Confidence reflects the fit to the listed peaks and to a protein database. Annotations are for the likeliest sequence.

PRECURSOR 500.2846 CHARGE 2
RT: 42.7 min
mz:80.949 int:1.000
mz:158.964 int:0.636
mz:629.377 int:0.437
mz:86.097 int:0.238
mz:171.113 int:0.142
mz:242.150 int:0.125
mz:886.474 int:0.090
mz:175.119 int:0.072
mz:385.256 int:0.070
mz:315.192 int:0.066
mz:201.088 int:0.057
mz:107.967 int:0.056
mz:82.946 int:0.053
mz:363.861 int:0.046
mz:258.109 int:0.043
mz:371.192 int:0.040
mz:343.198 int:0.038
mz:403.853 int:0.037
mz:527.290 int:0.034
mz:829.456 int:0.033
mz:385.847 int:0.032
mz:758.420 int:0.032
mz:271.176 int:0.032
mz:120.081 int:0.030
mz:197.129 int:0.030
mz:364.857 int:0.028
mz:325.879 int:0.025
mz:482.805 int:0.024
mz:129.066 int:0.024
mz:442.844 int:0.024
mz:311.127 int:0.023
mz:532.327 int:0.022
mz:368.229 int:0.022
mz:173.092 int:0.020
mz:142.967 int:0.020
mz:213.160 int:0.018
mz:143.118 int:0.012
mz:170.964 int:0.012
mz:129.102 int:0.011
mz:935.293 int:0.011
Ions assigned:
mz,ion
86.10,imm L/I
120.08,imm F
143.12,a2
171.11,b2
175.12,y1
242.15,b3
258.11,internal-GAE
271.18,y2-NH3
315.19,y5^2+
343.20,a4
368.23,y3-NH3
371.19,b4
385.26,y3
532.33,y4
629.38,y5
758.42,y6
829.46,y7
886.47,y8
Best hit: LGAEPFPLR, very high
PTMs: none | Precursor error: -0.3 ppm | Explained intensity: 41% | Cleavages seen: 7 of 8 | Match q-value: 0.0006 | Protein match: TRPM8 channel-associated factor 1 (TCAF1, Q9Y4C2) | Residues whose order the peaks leave open: P7-L8

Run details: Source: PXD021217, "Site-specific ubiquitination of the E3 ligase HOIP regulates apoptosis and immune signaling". Organism(s): Homo sapiens. Experimental condition: strain: HEK293T; material: cells; extract: GST-linear TUBE pulldown, in-gel tryptic digest. The enzyme used for digestion was trypsin. The instrument in this experiment was Q Exactive; ions were fragmented by HCD.